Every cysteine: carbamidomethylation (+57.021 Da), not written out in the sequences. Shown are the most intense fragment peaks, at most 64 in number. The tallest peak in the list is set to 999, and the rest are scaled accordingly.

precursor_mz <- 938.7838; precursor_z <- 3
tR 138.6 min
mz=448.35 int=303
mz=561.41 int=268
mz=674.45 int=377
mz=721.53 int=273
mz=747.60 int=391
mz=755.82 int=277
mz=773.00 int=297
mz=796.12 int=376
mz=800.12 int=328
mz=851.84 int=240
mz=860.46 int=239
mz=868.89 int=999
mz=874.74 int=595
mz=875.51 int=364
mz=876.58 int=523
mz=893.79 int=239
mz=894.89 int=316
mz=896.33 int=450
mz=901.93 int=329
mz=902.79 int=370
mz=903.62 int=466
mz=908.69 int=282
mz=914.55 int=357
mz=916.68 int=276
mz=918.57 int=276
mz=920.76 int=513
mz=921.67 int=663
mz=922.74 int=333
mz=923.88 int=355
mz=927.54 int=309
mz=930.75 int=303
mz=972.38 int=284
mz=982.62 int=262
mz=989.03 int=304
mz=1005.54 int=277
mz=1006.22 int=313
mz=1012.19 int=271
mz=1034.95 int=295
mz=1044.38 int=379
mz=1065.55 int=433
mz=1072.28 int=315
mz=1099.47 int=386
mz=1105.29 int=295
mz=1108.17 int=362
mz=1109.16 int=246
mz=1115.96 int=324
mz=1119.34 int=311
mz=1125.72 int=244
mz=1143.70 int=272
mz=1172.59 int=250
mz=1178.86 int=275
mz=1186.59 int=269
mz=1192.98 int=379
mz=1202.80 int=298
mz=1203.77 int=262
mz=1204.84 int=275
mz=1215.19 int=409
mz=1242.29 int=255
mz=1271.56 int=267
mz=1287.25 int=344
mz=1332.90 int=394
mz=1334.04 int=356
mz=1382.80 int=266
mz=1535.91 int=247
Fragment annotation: none made
Peptide call: unknown

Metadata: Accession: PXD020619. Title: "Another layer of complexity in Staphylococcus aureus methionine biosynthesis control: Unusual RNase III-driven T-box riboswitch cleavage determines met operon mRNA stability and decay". Sample species: Staphylococcus aureus subsp. aureus str. Newman. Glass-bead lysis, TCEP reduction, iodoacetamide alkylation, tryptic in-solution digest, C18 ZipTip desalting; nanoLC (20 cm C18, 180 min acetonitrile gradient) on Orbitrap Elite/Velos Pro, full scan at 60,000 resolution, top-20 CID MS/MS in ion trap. For digestion, trypsin was used. Fragmentation technique: CID. Expect fragment mass errors of up to 0.5 m/z.